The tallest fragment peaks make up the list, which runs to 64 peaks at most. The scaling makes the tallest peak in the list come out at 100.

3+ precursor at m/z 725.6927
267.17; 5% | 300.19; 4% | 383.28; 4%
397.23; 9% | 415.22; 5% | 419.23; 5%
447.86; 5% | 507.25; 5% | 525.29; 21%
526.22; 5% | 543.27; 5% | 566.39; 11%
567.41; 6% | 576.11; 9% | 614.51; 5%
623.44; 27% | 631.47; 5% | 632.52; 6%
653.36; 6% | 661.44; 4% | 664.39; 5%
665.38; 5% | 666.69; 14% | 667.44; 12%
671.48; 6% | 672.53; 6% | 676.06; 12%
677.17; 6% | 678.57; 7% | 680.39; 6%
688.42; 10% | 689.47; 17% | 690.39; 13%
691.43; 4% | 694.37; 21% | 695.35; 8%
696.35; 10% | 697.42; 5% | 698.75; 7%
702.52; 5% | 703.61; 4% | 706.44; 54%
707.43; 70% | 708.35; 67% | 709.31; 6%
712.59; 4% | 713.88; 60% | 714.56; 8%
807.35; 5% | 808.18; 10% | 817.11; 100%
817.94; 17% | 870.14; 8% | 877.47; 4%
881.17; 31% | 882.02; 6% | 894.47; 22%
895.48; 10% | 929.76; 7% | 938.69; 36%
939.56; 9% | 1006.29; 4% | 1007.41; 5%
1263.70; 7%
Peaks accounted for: 419.23 y4+, 566.39 y5+, 694.37 y6+, 807.35 y7+, 894.47 y8+, 447.86 y8++, 817.11 y15++, 881.17 y16++, 938.69 y17++, 300.19 b3+, 415.22 b4+, 543.27 b5+, 877.47 y8-NH3+, 808.18 y15-H2O++, 397.23 b4-H2O+, 623.44 b6-NH3+, 576.11 b11-H2O++, 1263.70 b12-H2O+, 676.06 b13-H2O++, 870.14 b16-H2O++, 525.29 b5-H2O+ or b10-H2O++, 695.35 y6+ M+1, 895.48 y8+ M+1
Best match: [Formyl]-LGTDQPLDQATISLQM[Oxidation]GTNK, 30%
Neutral mass: 2174.056 Da

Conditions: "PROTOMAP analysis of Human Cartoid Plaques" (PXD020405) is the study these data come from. This sample is of Homo sapiens origin. Recorded for this sample: material: carotid atherosclerotic plaque tissue; clinical group: carotid atherosclerosis; method: SDS-PAGE in-gel tryptic digest, label-free LC-MS/MS; fraction: gel band 15. Proteins were subjected to digestion with trypsin. How were the ions fragmented? By CID. Low-resolution MS/MS; allow 0.5 m/z on fragment masses.